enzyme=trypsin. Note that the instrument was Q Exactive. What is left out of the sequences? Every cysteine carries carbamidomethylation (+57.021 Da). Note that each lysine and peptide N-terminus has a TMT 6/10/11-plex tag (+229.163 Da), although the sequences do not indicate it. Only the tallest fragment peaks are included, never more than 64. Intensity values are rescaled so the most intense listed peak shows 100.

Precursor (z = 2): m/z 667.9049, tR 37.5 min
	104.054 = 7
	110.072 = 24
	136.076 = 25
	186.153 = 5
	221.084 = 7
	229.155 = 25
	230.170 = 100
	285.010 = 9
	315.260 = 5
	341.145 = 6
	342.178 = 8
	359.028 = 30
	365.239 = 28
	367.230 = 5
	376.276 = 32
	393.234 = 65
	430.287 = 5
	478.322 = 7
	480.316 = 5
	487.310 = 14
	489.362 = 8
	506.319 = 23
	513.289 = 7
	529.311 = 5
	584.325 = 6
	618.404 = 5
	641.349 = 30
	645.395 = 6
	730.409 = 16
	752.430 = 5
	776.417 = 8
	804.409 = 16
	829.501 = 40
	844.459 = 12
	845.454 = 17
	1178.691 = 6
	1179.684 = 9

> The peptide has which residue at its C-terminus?
Lysine, symbol K.

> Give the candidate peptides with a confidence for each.
YLPNELK
Confidence: confident
Other contenders: nothing close

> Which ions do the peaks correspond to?
376.276 y1 +K | 489.362 y2 +L | 618.404 y3 +E | 829.501 y5 +PN | 393.234 b1 +Y | 506.319 b2 +L | 365.239 a1 | 478.322 a2 | 341.145 internal-PNE | 136.076 immonium Y | 230.170 intact tag

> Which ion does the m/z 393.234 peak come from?
The annotation at m/z 393.234 is b1, which stands for the first residue (Y), charge 1+.

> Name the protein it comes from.
NAD(P)(+)--arginine ADP-ribosyltransferase 2-like (LOC103909924, A0AC58J194), residues 61 to 67.

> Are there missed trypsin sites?
Count: 0.

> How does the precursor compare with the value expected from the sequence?
The calculated m/z comes out at 667.9078, for an error of -4.4 ppm.